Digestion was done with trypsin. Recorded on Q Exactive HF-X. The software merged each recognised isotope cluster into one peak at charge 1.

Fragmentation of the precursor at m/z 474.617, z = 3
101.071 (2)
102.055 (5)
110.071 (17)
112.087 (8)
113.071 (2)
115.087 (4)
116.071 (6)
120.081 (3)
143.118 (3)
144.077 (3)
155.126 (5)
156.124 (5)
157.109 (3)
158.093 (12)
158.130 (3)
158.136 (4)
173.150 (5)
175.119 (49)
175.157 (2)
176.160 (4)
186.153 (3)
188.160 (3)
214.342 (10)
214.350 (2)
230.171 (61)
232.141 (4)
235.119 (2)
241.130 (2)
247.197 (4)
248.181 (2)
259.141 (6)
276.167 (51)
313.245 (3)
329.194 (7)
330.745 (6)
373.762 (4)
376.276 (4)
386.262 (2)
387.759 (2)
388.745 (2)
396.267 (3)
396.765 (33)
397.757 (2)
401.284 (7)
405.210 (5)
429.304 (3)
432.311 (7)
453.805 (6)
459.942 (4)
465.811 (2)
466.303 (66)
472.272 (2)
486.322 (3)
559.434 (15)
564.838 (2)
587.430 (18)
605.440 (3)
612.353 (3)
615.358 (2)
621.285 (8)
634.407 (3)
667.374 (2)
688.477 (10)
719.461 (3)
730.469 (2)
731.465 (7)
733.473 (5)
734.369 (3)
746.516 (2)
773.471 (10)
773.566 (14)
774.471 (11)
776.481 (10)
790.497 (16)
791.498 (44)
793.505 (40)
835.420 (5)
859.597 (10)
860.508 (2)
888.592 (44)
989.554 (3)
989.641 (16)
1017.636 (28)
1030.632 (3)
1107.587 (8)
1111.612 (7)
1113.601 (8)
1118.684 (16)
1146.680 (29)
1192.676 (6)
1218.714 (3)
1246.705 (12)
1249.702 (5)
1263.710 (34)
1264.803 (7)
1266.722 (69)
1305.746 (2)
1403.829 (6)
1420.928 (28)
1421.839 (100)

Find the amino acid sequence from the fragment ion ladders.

With m/z 474.617 and charge 3+, the precursor has a neutral mass of 1420.829 Da.

Stepping through the y ions from the C-terminus, beginning from water plus a proton (19.018):
y1 175.119: +156.101 = R
y2 276.167: +101.048 = T
y3 405.210: +129.043 = E
y5 621.285: +216.075 = possibly D + T, or E + S
y6 734.369: +113.084 = L/I
y7 835.420: +101.051 = T
Step from the last y ion to MH+: 586.42 = K(+229.16) with the terminal +229.16

Reading from the N-terminal end, the b series starts at a proton (1.007):
b1 587.430: +586.423 = K(+229.16) with the terminal +229.16
b2 688.477: +101.047 = T
b4 888.592: +200.115 = possibly L/I + S, or T + V
b5 1017.636: +129.044 = E
b6 1146.680: +129.044 = E
Remainder from the last b ion to MH+ minus water: 257.15 = possibly R + T

From b 888.592, y 621.285 and the neutral mass: 87.03 = S

[TMT6plex]-K[TMT6plex]TLSEETR is the matched peptide, and its calculated mass is 1420.829 Da. The masses do not tell L from I, so that choice is not read from the ladders.

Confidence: confident, 99%
Assignments: 1421.839 (p), 230.171 (intact tag), 276.167 (y2), 175.119 (y1), 888.592 (b4), 1146.680 (b6), 1017.636 (b5), 587.430 (b1), 989.641 (a5), 1118.684 (a6), 559.434 (a1), 773.566 (a3), 158.093 (y1-NH3), 688.477 (b2), 621.285 (y5), 112.087 (immonium R-NH3), 401.284 (b3²⁺), 259.141 (y2-NH3), 835.420 (y7), 405.210 (y3), 102.055 (immonium E), 734.369 (y6), 157.109 (y1-H2O), 615.358 (b7-H2O²⁺), 564.838 (b6-H2O²⁺)